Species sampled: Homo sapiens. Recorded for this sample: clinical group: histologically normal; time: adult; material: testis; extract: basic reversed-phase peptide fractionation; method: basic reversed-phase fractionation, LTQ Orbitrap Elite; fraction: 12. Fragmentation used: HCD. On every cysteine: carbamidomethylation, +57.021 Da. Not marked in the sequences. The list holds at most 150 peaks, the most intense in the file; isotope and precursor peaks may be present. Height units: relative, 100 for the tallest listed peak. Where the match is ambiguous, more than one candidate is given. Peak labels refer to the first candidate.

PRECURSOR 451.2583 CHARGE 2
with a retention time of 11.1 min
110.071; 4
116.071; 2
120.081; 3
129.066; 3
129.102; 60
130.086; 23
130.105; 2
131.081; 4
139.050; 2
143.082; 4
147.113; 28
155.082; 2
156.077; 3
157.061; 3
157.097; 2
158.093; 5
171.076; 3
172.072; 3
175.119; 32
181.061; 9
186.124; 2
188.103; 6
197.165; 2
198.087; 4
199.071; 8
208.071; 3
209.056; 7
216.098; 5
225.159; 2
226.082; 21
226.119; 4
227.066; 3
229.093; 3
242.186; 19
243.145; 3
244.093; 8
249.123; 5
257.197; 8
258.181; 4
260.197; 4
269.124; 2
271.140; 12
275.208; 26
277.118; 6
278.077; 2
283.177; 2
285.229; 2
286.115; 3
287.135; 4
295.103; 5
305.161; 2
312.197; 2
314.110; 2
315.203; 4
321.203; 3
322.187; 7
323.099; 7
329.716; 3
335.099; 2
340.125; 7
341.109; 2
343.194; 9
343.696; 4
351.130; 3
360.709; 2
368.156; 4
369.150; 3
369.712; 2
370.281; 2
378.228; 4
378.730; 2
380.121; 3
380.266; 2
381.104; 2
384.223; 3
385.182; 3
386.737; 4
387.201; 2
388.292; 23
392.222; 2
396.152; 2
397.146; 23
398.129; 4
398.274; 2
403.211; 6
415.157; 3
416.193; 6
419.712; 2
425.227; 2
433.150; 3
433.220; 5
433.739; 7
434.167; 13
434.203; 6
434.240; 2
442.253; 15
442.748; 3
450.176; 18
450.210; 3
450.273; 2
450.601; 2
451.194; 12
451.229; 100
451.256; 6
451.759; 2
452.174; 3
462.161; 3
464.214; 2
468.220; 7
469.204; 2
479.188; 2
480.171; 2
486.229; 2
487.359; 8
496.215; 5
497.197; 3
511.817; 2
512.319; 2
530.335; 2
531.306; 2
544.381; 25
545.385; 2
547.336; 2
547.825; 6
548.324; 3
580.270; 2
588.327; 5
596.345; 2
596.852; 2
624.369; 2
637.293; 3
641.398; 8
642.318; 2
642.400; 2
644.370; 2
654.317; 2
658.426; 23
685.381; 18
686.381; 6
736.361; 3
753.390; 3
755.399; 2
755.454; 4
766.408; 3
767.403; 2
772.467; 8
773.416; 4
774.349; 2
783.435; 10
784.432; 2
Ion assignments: 147.113 y1 | 275.208 y2 | 388.292 y3 | 487.359 y4 | 544.381 y5 | 658.426 y6 | 329.716 y6^2+ | 772.467 y7 | 386.737 y7^2+ | 244.093 b2 | 415.157 b4 | 755.399 b7 | 129.102 y1-H2O | 130.086 y1-NH3 | 257.197 y2-H2O | 258.181 y2-NH3 | 370.281 y3-H2O | 641.398 y6-NH3 | 321.203 y6-NH3^2+ | 378.228 y7-NH3^2+ | 226.082 b2-H2O | 227.066 b2-NH3 | 340.125 b3-H2O | 341.109 b3-NH3 | 397.146 b4-H2O | 398.129 b4-NH3 | 496.215 b5-H2O | 497.197 b5-NH3 | 216.098 a2 | 442.253 prec-H2O^2+ | 442.748 prec-NH3^2+ | 451.256 prec^2+ | 157.097 internal-GV | 172.072 internal-NG | 229.093 internal-NN | 242.186 internal-LK | 271.140 internal-NGV | 286.115 internal-NNG | 384.223 internal-NGVL | 385.182 internal-NNGV | 398.274 internal-GVLK | 130.105 y1-H2O isotope | 378.730 y7-NH3^2+ isotope | 451.759 prec^2+ isotope | 545.385 y5 isotope | 642.400 y6-NH3 isotope
Likeliest peptide: ENNGVLKK
Match confidence: 0.99
PTMs: none
Molecular formula: C38H68N12O13
Theoretical neutral mass: 900.5029 Da
Backbone bonds with an ion: 7 of 7
Precursor neutral mass: 900.502 Da